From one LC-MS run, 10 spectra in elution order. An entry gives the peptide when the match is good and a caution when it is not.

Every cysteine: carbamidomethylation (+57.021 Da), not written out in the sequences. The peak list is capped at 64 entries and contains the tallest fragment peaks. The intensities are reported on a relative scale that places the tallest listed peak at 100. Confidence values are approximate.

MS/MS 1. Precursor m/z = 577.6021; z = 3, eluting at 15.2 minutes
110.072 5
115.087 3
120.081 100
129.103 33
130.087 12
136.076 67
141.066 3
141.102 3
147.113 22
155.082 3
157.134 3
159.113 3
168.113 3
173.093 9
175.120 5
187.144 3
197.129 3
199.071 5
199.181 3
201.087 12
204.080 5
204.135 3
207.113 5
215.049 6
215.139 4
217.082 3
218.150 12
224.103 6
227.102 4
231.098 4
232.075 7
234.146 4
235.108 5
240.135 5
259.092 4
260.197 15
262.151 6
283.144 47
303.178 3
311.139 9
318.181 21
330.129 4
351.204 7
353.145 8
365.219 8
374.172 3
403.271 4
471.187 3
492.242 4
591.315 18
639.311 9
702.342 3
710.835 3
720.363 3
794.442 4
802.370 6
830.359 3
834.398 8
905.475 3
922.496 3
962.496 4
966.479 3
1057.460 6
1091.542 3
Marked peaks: none made
Call: no reliable match
Neutral mass: 1729.784 Da

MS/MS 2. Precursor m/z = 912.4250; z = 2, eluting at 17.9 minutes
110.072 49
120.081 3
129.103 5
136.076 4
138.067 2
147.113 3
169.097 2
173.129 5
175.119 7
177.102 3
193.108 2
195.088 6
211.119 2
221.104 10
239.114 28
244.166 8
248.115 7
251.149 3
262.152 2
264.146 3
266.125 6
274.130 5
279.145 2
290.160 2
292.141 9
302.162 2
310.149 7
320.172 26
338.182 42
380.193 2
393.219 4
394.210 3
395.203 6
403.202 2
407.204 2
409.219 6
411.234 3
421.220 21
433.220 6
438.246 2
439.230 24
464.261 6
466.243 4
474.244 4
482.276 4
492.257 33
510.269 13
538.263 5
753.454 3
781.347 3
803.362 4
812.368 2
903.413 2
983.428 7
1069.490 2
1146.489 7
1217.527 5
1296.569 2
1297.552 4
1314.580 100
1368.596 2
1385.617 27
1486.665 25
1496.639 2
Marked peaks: none made
Call: unassigned
Neutral mass: 1822.835 Da

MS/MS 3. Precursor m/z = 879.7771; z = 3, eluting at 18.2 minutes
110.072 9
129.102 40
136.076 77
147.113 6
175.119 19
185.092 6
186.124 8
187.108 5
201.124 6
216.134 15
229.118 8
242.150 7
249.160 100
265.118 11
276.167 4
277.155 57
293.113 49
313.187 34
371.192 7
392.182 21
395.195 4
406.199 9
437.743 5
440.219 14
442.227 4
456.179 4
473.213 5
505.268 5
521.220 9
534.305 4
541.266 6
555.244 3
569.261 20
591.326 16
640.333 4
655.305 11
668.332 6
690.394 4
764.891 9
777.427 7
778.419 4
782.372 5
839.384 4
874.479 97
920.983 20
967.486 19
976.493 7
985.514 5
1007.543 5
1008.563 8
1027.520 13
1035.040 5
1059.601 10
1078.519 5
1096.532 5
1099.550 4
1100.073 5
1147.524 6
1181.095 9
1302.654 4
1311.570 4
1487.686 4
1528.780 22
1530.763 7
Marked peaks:
m/z 175.119: y1 +R
m/z 534.305: y4 +PVY
m/z 591.326: y5 +G
m/z 690.394: y6 +V
m/z 777.427: y7 +S
m/z 874.479: y8 +P
m/z 437.743: y8 2+
m/z 1059.601: y10 +GK
m/z 1528.780: y14
m/z 764.891: y14 2+
m/z 277.155: b2 +YI
m/z 440.219: b3 +Y
m/z 569.261: b4 +E
m/z 249.160: a2
m/z 541.266: a4
m/z 185.092: internal PS
m/z 186.124: internal GK
m/z 187.108: internal SV
m/z 265.118: internal YE-CO
m/z 293.113: internal YE
m/z 313.187: internal KPS
m/z 406.199: internal IYE
m/z 655.305: internal PEQDGK
m/z 136.076: imm. Y
Call: YIYEIEPAKPEQDGKPSVGPVYR as its M+2 isotope (fairly high, 90%)
Neutral mass: 2636.309 Da (M+2 peak)

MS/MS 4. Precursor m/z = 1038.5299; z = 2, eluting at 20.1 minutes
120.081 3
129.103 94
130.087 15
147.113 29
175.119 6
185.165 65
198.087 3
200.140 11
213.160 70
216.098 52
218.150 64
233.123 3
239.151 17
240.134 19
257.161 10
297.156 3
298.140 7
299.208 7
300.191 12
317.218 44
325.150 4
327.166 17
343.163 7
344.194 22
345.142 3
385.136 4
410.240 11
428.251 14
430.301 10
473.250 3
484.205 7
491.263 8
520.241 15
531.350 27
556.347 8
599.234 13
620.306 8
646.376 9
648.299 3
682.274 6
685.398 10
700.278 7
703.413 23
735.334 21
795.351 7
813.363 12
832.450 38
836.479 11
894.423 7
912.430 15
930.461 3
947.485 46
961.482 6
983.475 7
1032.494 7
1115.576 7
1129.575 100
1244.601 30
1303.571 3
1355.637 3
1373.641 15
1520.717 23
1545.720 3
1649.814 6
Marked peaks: none made
Call: no peptide assigned
Neutral mass: 2075.045 Da

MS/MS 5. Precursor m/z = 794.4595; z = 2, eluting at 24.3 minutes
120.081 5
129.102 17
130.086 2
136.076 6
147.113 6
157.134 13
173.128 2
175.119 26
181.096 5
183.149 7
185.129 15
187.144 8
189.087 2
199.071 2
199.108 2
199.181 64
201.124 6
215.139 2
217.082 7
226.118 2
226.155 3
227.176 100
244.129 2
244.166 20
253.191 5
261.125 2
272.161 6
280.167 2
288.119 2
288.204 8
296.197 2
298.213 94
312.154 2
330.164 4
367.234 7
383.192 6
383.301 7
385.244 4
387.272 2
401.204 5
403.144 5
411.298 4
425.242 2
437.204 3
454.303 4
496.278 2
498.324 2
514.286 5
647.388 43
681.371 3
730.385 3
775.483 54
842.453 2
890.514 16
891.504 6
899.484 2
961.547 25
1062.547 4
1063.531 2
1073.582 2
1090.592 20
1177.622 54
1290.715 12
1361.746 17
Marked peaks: none made
Call: not identified
Neutral mass: 1586.904 Da

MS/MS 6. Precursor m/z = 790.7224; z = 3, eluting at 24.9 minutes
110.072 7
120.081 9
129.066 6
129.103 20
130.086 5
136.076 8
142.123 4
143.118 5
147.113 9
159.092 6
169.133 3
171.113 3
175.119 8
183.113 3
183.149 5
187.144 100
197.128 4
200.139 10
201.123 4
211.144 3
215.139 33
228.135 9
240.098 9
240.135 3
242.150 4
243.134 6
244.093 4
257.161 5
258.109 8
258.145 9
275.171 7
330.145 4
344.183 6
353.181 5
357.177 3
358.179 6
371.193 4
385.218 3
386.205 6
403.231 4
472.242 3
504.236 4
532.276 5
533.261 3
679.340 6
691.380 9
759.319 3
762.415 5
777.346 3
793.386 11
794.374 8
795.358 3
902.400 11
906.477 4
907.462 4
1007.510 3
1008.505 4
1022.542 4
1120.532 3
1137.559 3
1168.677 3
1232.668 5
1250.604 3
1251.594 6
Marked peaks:
m/z 147.113: y1 +K
m/z 275.171: y2 +Q
m/z 403.231: y3 +Q
m/z 532.276: y4 +E
m/z 679.340: y5 +F
m/z 794.374: y6 +N[Deamidated]
m/z 907.462: y7 +I
m/z 1008.505: y8 +T
m/z 1137.559: y9 +E
m/z 1251.594: y10 +N
m/z 215.139: b2 +TL
m/z 344.183: b3 +E
m/z 472.242: b4 +Q
m/z 129.103: y1-H2O
m/z 130.086: y1-NH3
m/z 257.161: y2-H2O
m/z 258.145: y2-NH3
m/z 385.218: y3-H2O
m/z 386.205: y3-NH3
m/z 777.346: y6-NH3
m/z 1120.532: y9-NH3
m/z 197.128: b2-H2O
m/z 187.144: a2
m/z 240.098: internal EQ-H2O
m/z 242.150: internal QL
m/z 243.134: internal LE
m/z 244.093: internal EN
m/z 258.109: internal EQ
m/z 353.181: internal LEQ-H2O
m/z 357.177: internal LEN
m/z 371.193: internal LEQ
m/z 120.081: imm. F
m/z 136.076: imm. Y
Call: TLEQLENYKNETIN[Deamidated]FEQQK (medium, 80%); else TLEQLENYKN[Deamidated]ETINFEQQK (very low, 5%); else TLEQLEN[Deamidated]YKNETINFEQQK (very low, 5%)
The fragments leave the site open.
Neutral mass: 2369.145 Da

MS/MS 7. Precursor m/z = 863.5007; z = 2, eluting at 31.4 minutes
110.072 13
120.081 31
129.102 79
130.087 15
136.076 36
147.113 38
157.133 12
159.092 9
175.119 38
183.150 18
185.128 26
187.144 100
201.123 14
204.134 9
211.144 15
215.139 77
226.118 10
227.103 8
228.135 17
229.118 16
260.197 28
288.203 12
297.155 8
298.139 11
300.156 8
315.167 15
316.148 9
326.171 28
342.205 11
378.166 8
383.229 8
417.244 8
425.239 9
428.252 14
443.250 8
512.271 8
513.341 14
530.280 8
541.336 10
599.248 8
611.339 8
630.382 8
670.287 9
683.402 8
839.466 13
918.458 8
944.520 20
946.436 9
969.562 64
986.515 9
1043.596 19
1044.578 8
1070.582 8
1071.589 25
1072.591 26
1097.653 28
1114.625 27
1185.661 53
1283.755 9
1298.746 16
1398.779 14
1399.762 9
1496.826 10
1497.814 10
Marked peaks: none made
Call: none found
Neutral mass: 1724.987 Da

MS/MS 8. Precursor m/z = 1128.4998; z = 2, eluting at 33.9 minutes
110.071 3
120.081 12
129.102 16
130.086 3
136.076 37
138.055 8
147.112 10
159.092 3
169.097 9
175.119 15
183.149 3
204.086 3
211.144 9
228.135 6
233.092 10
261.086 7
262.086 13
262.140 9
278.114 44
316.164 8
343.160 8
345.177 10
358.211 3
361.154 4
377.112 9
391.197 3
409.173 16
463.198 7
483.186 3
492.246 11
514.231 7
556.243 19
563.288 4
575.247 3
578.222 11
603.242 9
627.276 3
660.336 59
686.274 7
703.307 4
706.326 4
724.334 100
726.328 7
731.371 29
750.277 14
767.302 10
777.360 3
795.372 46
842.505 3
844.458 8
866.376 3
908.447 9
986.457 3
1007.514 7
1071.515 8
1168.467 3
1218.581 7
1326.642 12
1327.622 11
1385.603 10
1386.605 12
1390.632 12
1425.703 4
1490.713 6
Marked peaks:
m/z 147.112: y1 +K
m/z 262.140: y2 +D
m/z 409.173: y3 +M[Oxidation]
m/z 556.243: y4 +F
m/z 627.276: y5 +A
m/z 724.334: y6 +P
m/z 795.372: y7 +A
m/z 908.447: y8 +I
m/z 1071.515: y9 +Y
m/z 1218.581: y10 +F
m/z 1390.632: y12 +GD
m/z 129.102: y1-H2O
m/z 130.086: y1-NH3
m/z 345.177: y3-CH4SO
m/z 492.246: y4-CH4SO
m/z 660.336: y6-CH4SO
m/z 706.326: y6-H2O
m/z 731.371: y7-CH4SO
m/z 777.360: y7-H2O
m/z 844.458: y8-CH4SO
m/z 1007.514: y9-CH4SO
m/z 1326.642: y12-CH4SO
m/z 261.086: b2-H2O
m/z 169.097: internal AP
m/z 316.164: internal PAF
m/z 463.198: internal PAFM[Oxidation]
m/z 483.186: internal GDFY
m/z 578.222: internal PAFM[Oxidation]D
m/z 120.081: imm. F
m/z 136.076: imm. Y
Call: YDIDN[Deamidated]MLGDFYIAPAFM[Oxidation]DK (medium, 70%); else YDIDNMLGDFYIAPAFM[Oxidation]DK as its M+1 isotope (very low, 15%)
Deamidation and a 13C precursor both add about 1 Da.
Neutral mass: 2254.985 Da

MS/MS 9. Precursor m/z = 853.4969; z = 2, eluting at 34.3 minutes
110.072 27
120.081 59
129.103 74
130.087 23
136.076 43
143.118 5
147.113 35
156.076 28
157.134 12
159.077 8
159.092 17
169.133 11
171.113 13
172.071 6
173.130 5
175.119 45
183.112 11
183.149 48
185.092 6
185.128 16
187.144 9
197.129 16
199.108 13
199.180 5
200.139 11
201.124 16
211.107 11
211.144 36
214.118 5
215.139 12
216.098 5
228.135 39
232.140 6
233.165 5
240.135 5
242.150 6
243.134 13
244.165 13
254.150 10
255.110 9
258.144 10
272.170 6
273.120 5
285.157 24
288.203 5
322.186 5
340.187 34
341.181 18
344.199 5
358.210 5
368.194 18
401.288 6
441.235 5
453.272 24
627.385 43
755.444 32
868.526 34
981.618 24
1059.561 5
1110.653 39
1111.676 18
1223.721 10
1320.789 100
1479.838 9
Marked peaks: none made
Call: no confident match
Neutral mass: 1704.979 Da

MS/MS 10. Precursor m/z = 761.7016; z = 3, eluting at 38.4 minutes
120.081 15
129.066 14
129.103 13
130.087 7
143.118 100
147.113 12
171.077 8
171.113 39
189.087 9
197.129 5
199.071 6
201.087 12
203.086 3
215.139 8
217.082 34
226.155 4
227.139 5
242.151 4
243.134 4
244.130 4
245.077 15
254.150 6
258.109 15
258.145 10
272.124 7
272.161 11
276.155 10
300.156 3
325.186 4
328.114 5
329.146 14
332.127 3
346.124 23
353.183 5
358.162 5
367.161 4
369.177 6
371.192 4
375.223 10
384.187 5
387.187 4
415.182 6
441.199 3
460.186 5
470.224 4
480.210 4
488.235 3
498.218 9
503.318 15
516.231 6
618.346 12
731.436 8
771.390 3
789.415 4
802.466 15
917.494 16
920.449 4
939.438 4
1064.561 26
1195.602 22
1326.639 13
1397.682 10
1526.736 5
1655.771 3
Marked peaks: none made
Call: no confident match
Neutral mass: 2282.083 Da

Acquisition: Protein cleavage by trypsin. The mass spectrometer was Q Exactive.